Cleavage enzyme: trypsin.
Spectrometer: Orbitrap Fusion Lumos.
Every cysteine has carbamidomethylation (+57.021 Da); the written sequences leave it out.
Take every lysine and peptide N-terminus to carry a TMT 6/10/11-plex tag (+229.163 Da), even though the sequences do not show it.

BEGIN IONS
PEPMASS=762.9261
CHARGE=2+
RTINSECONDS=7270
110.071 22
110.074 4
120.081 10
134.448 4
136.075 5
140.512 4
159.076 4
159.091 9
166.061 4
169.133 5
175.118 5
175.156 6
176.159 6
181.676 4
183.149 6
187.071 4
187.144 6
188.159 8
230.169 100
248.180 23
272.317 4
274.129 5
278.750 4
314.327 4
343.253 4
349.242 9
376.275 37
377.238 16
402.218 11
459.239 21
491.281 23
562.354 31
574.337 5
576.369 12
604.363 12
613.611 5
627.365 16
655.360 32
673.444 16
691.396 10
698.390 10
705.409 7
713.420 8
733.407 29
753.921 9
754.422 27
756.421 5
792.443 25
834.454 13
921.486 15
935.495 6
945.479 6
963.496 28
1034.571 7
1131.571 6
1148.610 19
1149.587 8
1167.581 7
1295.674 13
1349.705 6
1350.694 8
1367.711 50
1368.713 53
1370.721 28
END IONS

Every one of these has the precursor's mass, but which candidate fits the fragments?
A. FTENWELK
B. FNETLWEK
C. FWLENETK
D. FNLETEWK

Select D (FNLETEWK).

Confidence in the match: 0.99
Assignments: 376.28: y_1, 562.35: y_2, 691.40: y_3, 792.44: y_4, 921.49: y_5, 1034.57: y_6, 1148.61: y_7, 377.24: b_1, 491.28: b_2, 604.36: b_3, 733.41: b_4, 834.45: b_5, 963.50: b_6, 945.48: b_6-H2O, 1131.57: b_7-H2O, 349.24: a_1, 576.37: a_3, 705.41: a_4, 935.50: a_6, 753.92: precursor-H2O²⁺, 120.08: imm. F, 159.09: imm. W, 230.17: cleaved tag